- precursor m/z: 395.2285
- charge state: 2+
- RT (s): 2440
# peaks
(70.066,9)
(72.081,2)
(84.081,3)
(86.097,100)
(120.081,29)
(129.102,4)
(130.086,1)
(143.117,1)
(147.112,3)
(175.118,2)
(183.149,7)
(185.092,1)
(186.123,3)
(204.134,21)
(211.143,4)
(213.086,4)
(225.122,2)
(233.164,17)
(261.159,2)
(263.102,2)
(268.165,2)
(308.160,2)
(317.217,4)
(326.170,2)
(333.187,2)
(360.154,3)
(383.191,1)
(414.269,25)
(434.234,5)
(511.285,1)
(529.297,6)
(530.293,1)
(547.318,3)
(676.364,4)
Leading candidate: LFDPIGK - 99%
PTMs: none; Theoretical neutral mass: 788.4432 Da; Cleavages seen: 6 of 6; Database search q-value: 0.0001; From protein: acetate--CoA ligase (PTTT1_LOCUS20508, A0A8J9T2C2)
Assigned peaks: 147.112 -> y1 | 204.134 -> y2 | 317.217 -> y3 | 414.269 -> y4 | 529.297 -> y5 | 676.364 -> y6 | 261.159 -> b2 | 129.102 -> y1-H2O | 130.086 -> y1-NH3 | 186.123 -> y2-H2O | 511.285 -> y5-H2O | 233.164 -> a2 | 183.149 -> internal PI-CO | 185.092 -> internal DP-CO | 211.143 -> internal PI | 213.086 -> internal DP | 263.102 -> internal FD | 268.165 -> internal PIG | 326.170 -> internal DPI | 360.154 -> internal FDP | 383.191 -> internal DPIG | 70.066 -> imm P | 84.081 -> imm K-NH3 | 86.097 -> imm L/I | 120.081 -> imm F

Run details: Organism: Phaeodactylum tricornutum. Sample details: material: cells. Proteolysis: trypsin. The instrument used was Q Exactive Plus.